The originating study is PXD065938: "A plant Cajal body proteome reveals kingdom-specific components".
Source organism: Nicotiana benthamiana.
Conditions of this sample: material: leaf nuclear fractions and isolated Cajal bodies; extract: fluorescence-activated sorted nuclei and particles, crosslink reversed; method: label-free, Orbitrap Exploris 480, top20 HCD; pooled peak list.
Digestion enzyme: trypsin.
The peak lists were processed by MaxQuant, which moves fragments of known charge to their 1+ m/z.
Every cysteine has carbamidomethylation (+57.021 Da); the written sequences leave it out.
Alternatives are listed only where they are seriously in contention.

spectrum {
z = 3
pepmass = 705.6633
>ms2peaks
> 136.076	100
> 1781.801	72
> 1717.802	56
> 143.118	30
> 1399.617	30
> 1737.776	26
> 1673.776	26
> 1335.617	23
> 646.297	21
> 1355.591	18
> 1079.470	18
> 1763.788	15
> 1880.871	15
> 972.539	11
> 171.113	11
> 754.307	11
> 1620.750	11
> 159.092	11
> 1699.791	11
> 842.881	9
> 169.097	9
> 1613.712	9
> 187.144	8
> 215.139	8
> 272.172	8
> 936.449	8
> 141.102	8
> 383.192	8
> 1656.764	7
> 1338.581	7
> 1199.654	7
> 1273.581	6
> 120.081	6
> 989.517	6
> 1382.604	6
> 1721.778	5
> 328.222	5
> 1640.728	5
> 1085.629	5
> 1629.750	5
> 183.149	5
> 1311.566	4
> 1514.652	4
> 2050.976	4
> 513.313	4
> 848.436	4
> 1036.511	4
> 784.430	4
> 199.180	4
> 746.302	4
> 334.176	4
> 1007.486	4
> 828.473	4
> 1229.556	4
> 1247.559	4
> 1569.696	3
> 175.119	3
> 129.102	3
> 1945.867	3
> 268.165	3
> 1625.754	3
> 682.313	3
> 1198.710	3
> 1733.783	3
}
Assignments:
136.08 → immonium Y
141.10 → internal PA-CO
143.12 → a2+
169.10 → internal PA
171.11 → b2+
175.12 → y1+
268.17 → internal PAV
272.17 → y2+
334.18 → b3+
513.31 → y4+
754.31 → b7+
784.43 → y7-CH4SO+
842.88 → y15++
848.44 → y7+
1036.51 → y9+
1079.47 → b10+
1514.65 → y13+
1613.71 → y14+
1620.75 → y15-CH4SO+
1717.80 → y16-CH4SO+
1763.79 → y16-H2O+
1781.80 → y16+
1880.87 → y17-CH4SO+
Call: GIYPAVDPLDSTSTM(+15.99)LQPR with a calcium ion in place of two protons (+37.947 Da); the site is not settled [probable, 90%]